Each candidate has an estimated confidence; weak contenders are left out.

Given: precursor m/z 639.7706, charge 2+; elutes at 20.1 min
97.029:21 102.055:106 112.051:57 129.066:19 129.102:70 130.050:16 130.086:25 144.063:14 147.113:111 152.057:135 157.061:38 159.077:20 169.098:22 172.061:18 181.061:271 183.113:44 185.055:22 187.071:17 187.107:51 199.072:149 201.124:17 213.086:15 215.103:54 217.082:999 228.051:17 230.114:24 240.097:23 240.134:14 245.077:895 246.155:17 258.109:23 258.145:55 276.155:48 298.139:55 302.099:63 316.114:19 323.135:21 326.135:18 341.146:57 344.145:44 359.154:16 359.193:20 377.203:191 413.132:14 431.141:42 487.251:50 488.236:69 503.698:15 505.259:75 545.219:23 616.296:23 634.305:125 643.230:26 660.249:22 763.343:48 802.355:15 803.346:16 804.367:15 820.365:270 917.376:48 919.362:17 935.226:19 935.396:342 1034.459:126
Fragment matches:
| m/z | ion |
|---|---|
| 147.113 | y(1) |
| 276.155 | y(2) |
| 377.203 | y(3) |
| 505.259 | y(4) |
| 634.305 | y(5) |
| 763.343 | y(6) |
| 820.365 | y(7) |
| 935.396 | y(8) |
| 1034.459 | y(9) |
| 245.077 | b(2) |
| 344.145 | b(3) |
| 129.102 | y(1)-18 |
| 130.086 | y(1)-17 |
| 258.145 | y(2)-18 |
| 359.193 | y(3)-18 |
| 487.251 | y(4)-18 |
| 488.236 | y(4)-17 |
| 616.296 | y(5)-18 |
| 802.355 | y(7)-18 |
| 803.346 | y(7)-17 |
| 917.376 | y(8)-18 |
| 326.135 | b(3)-18 |
| 217.082 | a(2) |
| 159.077 | internal GE-28 |
| 187.071 | internal GE |
| 187.107 | internal VD-28 |
| 215.103 | internal VD |
| 230.114 | internal QT |
| 240.097 | internal EQ-18 |
| 258.109 | internal EQ |
| 302.099 | internal DGE |
| 316.114 | internal GEE |
| 341.146 | internal EQT-18 |
| 359.154 | internal EQT |
| 431.141 | internal DGEE |
| 102.055 | immonium E |
Leading candidate: DEVDGEEQTQ[Deamidated]K
Assignment confidence: 99%
Molecular formula: C50H79N13O26; Species: Homo sapiens; Observed mass: 1277.527 Da

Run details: Sample source (organism): Homo sapiens. Sample details: method: trypsin digestion; ptm analysed: phosphorylation. Fragmentation mode: HCD.